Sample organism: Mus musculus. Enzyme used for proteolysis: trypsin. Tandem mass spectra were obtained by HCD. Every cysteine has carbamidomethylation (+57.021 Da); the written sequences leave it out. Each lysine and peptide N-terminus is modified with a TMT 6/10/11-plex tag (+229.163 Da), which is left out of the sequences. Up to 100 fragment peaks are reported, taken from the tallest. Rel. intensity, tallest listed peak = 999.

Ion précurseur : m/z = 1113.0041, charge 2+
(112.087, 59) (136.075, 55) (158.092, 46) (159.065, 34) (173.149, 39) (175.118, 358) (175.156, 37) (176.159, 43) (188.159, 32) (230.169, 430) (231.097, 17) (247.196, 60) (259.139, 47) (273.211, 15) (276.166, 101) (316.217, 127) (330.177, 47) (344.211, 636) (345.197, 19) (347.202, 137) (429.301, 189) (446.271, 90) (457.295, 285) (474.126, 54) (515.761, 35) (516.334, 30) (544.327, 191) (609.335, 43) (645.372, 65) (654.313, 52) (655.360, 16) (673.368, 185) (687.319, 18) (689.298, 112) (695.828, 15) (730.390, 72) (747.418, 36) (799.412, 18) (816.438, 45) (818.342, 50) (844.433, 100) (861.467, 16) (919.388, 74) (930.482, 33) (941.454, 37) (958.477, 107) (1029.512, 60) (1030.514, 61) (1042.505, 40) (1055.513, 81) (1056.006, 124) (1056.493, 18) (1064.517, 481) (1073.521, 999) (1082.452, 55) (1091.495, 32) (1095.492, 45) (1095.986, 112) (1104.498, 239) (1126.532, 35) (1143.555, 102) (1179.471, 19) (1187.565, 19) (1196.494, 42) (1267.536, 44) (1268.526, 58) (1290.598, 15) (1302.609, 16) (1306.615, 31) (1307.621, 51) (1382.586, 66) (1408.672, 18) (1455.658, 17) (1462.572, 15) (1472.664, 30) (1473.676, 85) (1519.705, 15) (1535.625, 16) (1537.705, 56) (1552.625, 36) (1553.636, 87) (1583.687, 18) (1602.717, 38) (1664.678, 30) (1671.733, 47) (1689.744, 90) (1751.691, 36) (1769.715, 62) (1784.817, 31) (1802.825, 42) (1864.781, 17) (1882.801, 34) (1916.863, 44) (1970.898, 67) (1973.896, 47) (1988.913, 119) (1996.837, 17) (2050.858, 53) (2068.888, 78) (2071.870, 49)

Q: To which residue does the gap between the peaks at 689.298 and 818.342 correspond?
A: The difference is 129.044, which corresponds to glutamate (E), residue mass 129.043.

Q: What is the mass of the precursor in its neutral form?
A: 2223.994 Da, found by subtracting 1.00728 from the m/z and multiplying the difference by 2.

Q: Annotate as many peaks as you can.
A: 344.211: b1 | 230.169: intact tag | 175.118: y1 | 457.295: b2 | 1104.498: precursor-NH3^2 | 544.327: b3 | 429.301: a2 | 673.368: b4 | 347.202: y3 | 316.217: a1 | 689.298: y5 | 958.477: b7 | 1143.555: b9 | 276.166: y2 | 844.433: b6 | 446.271: y4 | 919.388: y7 | 730.390: b5 | 645.372: a4 | 1030.514: b8 13C | 1029.512: b8 | 112.087: Imm-R-NH3 | 136.075: Imm-Y | 1082.452: y8 | 474.126: int(TEY(ph)) | 818.342: y6 | 330.177: y3-NH3 | 259.139: y2-NH3 | 158.092: y1-NH3 | 816.438: a6 | 1267.536: y10 | 1196.494: y9 | 941.454: b7-NH3 | 1751.691: y15-NH3 | 1552.625: y13 | 1126.532: b9-NH3 | 930.482: a7 | 1306.615: b10 | 516.334: a3 | 1179.471: y9-NH3 | 231.097: int(TE) | 1864.781: y16-NH3 | 655.360: b4-H2O

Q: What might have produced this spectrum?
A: NLSEGNNANYTEY(ph)VATR
ID confidence: very strong, 99%

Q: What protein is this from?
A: Cyclin-dependent kinase-like 5 (Cdkl5, Q3UTQ8), residues 159 to 175.